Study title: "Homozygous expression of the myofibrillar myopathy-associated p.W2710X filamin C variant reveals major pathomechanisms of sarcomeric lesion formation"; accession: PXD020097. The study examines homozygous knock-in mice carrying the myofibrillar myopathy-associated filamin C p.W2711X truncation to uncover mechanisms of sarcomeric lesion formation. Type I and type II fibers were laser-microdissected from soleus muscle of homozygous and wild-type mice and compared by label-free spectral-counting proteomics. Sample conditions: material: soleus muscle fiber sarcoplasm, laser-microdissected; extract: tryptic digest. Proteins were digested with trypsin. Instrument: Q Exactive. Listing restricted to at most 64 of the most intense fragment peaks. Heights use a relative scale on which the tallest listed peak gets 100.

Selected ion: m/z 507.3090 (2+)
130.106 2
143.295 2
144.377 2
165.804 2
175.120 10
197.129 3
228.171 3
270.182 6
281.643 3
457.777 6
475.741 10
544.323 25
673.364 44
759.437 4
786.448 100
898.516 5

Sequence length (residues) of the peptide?
Number of residues: 8.

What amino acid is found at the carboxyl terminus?
Arginine, written R.

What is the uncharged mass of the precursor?
1012.603 Da = 2 × (m/z − 1.00728).

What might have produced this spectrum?
VKLEIQQR
Confidence in the match: firm, 99%

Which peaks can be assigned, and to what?
- 786.45: y6
- 673.36: y5
- 544.32: y4
- 175.12: y1
- 457.78: y7++
- 228.17: b2

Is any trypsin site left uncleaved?
The missed-cleavage count is 1, with no cut after K2.

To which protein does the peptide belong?
Titin (Ttn, A2ASS6), residues 1931 to 1938.